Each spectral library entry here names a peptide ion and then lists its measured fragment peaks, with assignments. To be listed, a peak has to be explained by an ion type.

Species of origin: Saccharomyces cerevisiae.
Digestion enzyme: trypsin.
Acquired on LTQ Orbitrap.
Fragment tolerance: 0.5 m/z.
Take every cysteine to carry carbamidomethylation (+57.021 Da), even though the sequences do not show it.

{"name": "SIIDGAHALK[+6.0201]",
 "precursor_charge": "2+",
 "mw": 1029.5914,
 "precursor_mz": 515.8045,
 "productMz": [173.14, 201.05, 266.32, 286.27, 314.21, 337.25, 406.94, 415.74, 429.32, 472.46, 474.34, 475.24, 486.33, 507.04, 545.48, 602.56, 603.40, 694.38, 717.53, 718.38, 765.43, 812.55, 830.48, 831.60],
 "i": [26, 14, 2, 2, 2, 6, 10, 65, 4, 3, 6, 1, 3, 15, 3, 25, 1, 6, 46, 5, 8, 5, 100, 8],
 "ion": ["a2", "b2", "y2", "a3", "b3", "y3", "y8-H2O^2", "y8^2", "b4", "y9^2", "y4", "y4 M+1", "b5", "precursor-H2O^2", "y5", "y6", "y6 M+1", "b7", "y7", "y7 M+1", "b8", "y8-H2O", "y8", "y8 M+1"]}
Confidence: 99%

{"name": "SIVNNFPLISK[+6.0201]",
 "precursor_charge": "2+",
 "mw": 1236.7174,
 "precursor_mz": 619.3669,
 "productMz": [201.09, 519.30, 528.28, 563.39, 658.29, 675.51, 710.52, 824.55, 938.66, 1037.80],
 "i": [12, 100, 20, 75, 20, 17, 45, 27, 67, 53],
 "ion": ["b2", "y9^2", "b5", "y5", "b6-NH3", "b6", "y6", "y7", "y8", "y9"]}
Confidence: 99%